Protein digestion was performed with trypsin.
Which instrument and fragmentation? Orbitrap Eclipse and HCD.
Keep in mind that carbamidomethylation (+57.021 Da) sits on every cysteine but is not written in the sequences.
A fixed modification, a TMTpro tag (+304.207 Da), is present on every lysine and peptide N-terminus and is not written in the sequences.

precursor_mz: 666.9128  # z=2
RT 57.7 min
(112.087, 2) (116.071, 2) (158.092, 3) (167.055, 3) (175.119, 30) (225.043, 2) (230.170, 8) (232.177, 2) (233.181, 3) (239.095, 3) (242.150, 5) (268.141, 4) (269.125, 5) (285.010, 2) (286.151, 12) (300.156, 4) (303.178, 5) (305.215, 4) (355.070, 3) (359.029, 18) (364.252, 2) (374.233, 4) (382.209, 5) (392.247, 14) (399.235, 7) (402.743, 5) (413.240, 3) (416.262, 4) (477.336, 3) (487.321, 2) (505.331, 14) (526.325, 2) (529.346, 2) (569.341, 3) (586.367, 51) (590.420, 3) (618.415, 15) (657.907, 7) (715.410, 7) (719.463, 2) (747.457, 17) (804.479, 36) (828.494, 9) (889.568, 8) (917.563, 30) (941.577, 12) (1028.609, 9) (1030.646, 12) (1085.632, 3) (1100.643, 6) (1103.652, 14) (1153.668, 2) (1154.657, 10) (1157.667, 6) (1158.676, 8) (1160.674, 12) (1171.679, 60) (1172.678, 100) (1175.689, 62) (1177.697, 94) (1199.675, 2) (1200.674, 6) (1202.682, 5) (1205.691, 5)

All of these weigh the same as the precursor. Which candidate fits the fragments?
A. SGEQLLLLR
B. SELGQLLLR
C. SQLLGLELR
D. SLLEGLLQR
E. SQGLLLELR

Option D. A count of matched b and y ions gives 3 for A, 3 for B, 3 for C, 15 for D and 3 for E.

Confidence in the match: secure, 99%
Annotation: 112.087 (R-NH3 immonium); 158.092 (y1-NH3); 175.119 (y1); 286.151 (y2-NH3); 300.156 (int(LEG)); 303.178 (y2); 305.215 (cleaved tag); 364.252 (a1); 392.247 (b1); 399.235 (y3-NH3); 413.240 (int(LLEG)); 416.262 (y3); 477.336 (a2); 487.321 (b2-H2O); 505.331 (b2); 529.346 (y4); 569.341 (y5-NH3); 586.367 (y5); 590.420 (a3); 618.415 (b3); 657.907 (parent-H2O^2+); 715.410 (y6); 719.463 (a4); 747.457 (b4); 804.479 (b5); 828.494 (y7); 889.568 (a6); 917.563 (b6); 941.577 (y8); 1030.646 (b7)